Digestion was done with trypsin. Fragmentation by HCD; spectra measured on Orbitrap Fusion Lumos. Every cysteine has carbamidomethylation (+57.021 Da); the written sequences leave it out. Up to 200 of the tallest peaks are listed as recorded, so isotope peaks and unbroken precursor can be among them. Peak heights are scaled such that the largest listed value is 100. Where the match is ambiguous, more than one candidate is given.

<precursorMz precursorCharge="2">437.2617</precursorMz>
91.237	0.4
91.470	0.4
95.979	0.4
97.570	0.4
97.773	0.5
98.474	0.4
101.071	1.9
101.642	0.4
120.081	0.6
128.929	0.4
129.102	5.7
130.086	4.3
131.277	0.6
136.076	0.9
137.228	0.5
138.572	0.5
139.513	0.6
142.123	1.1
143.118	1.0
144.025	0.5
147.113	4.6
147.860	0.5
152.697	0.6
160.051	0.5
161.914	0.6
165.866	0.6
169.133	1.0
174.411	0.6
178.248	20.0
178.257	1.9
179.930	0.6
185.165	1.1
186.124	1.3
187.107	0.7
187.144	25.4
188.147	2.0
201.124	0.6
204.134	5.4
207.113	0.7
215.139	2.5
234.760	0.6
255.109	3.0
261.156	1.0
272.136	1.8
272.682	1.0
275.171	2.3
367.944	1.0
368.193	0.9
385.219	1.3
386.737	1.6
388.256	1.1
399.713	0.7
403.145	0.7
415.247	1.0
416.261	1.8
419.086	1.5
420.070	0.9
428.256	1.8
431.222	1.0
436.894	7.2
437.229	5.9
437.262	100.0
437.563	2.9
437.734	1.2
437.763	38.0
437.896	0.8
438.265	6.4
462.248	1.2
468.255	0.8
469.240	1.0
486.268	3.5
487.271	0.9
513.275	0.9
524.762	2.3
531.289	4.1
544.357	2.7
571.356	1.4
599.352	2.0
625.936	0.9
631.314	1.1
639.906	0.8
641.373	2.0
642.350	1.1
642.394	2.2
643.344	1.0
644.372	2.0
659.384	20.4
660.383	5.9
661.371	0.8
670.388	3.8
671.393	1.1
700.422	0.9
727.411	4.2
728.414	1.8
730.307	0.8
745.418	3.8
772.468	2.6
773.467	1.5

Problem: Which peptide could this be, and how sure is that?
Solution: TIDRLAGK [firm]

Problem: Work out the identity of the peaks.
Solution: y_1-H2O (129.102) | y_1-NH3 (130.086) | y_1 (147.113) | y_2-H2O (186.124) | y_2-NH3 (187.107) | a_2 (187.144) | a_2 13C (188.147) | y_2 (204.134) | b_2 (215.139) | internal DR (272.136) | y_5 2+ (272.682) | y_3 (275.171) | internal IDR (385.219) | y_7 2+ (386.737) | y_4 (388.256) | prec-H2O 2+ (428.256) | prec 2+ (437.262) | prec 2+ 13C (437.763) | prec 2+ 13C2 (438.265) | b_4-H2O (468.255) | b_4-NH3 (469.240) | b_4 (486.268) | b_4 13C (487.271) | y_5 (544.357) | a_5 (571.356) | b_5 (599.352) | y_6-H2O (641.373) | a_6 (642.394) | y_6 (659.384) | y_6 13C (660.383) | b_6 (670.388) | b_6 13C (671.393) | b_7 (727.411) | b_7 13C (728.414) | y_7 (772.468) | y_7 13C (773.467)

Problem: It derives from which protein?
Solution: Immunoglobulin alpha-2 heavy chain (P0DOX2), residues 430 to 437 (shared; other genes: 1).